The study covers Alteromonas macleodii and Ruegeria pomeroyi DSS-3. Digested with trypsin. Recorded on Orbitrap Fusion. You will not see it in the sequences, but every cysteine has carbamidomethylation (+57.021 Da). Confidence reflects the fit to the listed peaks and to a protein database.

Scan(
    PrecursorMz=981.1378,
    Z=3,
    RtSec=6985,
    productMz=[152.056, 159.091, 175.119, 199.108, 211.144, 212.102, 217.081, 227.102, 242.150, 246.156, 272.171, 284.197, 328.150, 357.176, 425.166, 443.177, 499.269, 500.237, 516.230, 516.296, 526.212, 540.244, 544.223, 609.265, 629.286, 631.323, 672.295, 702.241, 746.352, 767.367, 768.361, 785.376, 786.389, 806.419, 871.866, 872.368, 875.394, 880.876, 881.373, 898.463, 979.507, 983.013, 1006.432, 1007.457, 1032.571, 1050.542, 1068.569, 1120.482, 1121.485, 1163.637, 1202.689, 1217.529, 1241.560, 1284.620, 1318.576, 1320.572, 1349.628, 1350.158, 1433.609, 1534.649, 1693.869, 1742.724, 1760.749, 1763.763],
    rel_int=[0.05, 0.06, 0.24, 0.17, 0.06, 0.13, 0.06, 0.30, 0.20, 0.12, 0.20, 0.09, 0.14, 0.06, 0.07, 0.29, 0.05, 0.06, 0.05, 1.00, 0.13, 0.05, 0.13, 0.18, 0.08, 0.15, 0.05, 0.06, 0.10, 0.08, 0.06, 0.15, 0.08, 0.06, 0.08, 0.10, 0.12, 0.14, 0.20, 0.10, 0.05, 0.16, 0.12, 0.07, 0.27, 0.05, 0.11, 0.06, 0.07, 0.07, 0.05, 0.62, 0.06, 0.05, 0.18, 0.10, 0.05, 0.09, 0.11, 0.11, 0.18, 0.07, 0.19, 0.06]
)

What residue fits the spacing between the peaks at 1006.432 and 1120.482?
The gap amounts to 114.050; the matching residue is asparagine (N) at residue mass 114.043.

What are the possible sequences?
  LDQSGQGVLVALPETDTPNMEDDPLMR 99%

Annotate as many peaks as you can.
175.119 = y1 | 199.108 = internal TP | 211.144 = internal LP | 212.102 = internal PN | 217.081 = internal TD | 227.102 = internal PE | 284.197 = internal LVA | 328.150 = internal PET | 357.176 = b3 | 443.177 = internal PETD | 499.269 = y4-NH3 | 516.296 = y4 | 544.223 = internal PETDT | 609.265 = y10 2+ | 629.286 = b6 | 631.323 = y5 | 702.241 = internal PNMEDD | 746.352 = y6 | 767.367 = b8-H2O | 785.376 = b8 | 871.866 = y15-H2O 2+ | 872.368 = y15-NH3 2+ | 875.394 = y7 | 880.876 = y15 2+ | 881.373 = y15 2+ iso1 | 898.463 = b9 | 1006.432 = y8 | 1068.569 = b11 | 1120.482 = y9 | 1121.485 = y9 iso1 | 1163.637 = b12-H2O | 1217.529 = y10 | 1318.576 = y11 | 1433.609 = y12 | 1534.649 = y13 | 1742.724 = y15-H2O | 1760.749 = y15

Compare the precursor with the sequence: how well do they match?
Error +2.4 ppm vs. calculated m/z 981.1354.

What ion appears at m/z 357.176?
m/z 357.176 is identified as b3, representing the first 3 residues (LDQ), charge 1+.

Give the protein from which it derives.
Oxidoreductase, short chain dehydrogenase/reductase family (SPO1447, Q5LTG7, Ruegeria pomeroyi), residues 147 to 173.

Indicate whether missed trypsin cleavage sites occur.
It has none.